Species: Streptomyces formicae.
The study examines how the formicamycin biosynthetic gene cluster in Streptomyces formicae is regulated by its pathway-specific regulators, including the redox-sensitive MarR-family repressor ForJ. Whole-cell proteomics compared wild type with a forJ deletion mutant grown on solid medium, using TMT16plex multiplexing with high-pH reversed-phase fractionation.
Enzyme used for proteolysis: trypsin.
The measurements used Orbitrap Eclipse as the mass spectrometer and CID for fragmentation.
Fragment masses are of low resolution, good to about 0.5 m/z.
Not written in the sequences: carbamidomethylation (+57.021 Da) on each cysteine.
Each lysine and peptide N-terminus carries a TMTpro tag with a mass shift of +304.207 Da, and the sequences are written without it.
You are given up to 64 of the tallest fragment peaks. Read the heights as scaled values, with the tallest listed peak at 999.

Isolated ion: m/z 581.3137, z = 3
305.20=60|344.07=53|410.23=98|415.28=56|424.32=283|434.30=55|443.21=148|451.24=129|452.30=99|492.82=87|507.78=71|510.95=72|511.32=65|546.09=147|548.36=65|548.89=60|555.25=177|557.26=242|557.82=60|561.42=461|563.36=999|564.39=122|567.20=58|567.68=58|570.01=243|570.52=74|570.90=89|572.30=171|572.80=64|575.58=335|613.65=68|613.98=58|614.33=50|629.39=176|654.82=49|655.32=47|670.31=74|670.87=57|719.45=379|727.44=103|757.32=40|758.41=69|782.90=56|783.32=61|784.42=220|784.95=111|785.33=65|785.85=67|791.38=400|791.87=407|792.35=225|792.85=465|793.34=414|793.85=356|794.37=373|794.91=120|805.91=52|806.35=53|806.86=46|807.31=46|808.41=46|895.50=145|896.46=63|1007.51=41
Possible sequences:
1) ERQEHELINNR - firm, 99%
Modifications: only the fixed ones
Molecular formula: C66[13C]7H121N23[15N]2O24
Share of listed intensity explained: 21%
Residues whose order the peaks leave open: R2-E4, I8-N9
Annotated peaks: b4^2+ 424.32, b1 434.30, b5^2+ 492.82, b6^2+ 557.26, b2-18 572.30, parent-18^3+ 575.58, b7^2+ 613.98, y5 629.39, y10^2+ 654.82, b9^2+ 727.44, y6 758.41, b10^2+ 784.42, y7 895.50, y7 13C 896.46